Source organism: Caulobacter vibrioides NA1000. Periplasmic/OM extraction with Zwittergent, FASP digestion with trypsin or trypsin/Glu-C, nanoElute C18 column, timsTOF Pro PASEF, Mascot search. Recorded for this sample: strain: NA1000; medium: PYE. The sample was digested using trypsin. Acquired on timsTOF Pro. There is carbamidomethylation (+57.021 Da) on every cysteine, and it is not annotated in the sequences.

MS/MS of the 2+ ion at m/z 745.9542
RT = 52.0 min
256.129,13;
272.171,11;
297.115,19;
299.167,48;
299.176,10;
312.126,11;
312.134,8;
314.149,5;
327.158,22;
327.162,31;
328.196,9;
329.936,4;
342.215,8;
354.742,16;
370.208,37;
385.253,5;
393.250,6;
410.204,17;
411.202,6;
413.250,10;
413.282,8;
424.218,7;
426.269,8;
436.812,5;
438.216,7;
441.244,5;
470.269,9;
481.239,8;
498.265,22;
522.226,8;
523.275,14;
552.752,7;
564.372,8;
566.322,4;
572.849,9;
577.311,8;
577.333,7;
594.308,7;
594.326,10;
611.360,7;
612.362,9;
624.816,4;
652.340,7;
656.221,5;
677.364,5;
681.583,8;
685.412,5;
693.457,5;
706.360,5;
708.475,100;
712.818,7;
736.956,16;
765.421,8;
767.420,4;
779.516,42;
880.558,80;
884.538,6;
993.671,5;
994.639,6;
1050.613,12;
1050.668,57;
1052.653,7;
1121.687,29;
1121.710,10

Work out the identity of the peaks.
y2 +PR = 272.171; y3 +L = 385.253; y6 +PLL = 708.475; y7 +A = 779.516; y8 +T = 880.558; y10 +GI = 1050.668; y11 +A = 1121.710; b3 +ALN = 299.167; b4 +A = 370.208; b5 +A = 441.244; b6 +G = 498.265; b7 +I = 611.360; b5-17 = 424.218; b6-17 = 481.239; b7-17 = 594.326; b9-18 = 765.421; a4 = 342.215; a5 = 413.250; a6 = 470.269; parent-18^2 = 736.956

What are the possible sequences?
ALNAAGITAPLLLPR (very high, 99%)